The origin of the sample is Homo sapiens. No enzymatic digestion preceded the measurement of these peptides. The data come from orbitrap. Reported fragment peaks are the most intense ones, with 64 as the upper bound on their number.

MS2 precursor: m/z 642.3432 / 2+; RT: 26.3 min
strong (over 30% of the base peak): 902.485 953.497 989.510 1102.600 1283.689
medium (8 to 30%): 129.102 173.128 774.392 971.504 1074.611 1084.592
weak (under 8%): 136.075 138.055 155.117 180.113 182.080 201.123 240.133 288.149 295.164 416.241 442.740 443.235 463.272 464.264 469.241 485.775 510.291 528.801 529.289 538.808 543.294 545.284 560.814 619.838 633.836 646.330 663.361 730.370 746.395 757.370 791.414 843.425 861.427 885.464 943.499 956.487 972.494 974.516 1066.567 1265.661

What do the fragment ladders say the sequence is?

In neutral form, the 2+ precursor at m/z 642.3432 has a mass of 1282.672 Da.

The y ladder begins at 19.018 (water plus a proton) and is read from the C-terminus:
y1 182.080: +163.062 = Y
y2 295.164: +113.084 = L/I
y4 510.291: +215.127 = possibly K + S
Final y -> MH+: 773.39 = unidentified residues

With a proton (1.007) as the starting point, the b ladder from the N-terminus reads:
b2 288.149: +287.142 = possibly M + R, or T + W
b3 416.241: +128.092 = K
b4 545.284: +129.043 = E
b5 646.330: +101.046 = T
b6 774.392: +128.062 = Q
b7 902.485: +128.093 = K
b8 989.510: +87.025 = S
b9 1102.600: +113.090 = L/I
From the last b ion to the whole peptide (MH+, less water): 163.07 = Y

Together the steps give [gap 287.142]KETQKSLY, with each open stretch written as its mass. Mass does not tell L from I, so L stands for either.

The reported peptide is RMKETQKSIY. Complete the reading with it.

RM weighs 287.142, for the gap of 287.142.
The whole peptide comes to 1282.670 Da, against 1282.672 measured.

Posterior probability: 0.99
Assignments:
* 902.49 = b7
* 1102.60 = b9
* 989.51 = b8
* 774.39 = b6
* 1074.61 = a9
* 971.50 = b8-H2O
* 1084.59 = b9-H2O
* 173.13 = internal-SI-CO
* 201.12 = internal-SI
* 443.24 = b7-NH3 2+
* 972.49 = b8-NH3
* 746.40 = a6
* 182.08 = y1
* 295.16 = y2
* 442.74 = b7-H2O 2+
* 510.29 = y4
* 136.08 = Imm-Y
* 646.33 = b5
* 545.28 = b4
* 416.24 = b3
* 543.29 = b9-NH3 2+
* 885.46 = b7-NH3
* 757.37 = b6-NH3
* 288.15 = b2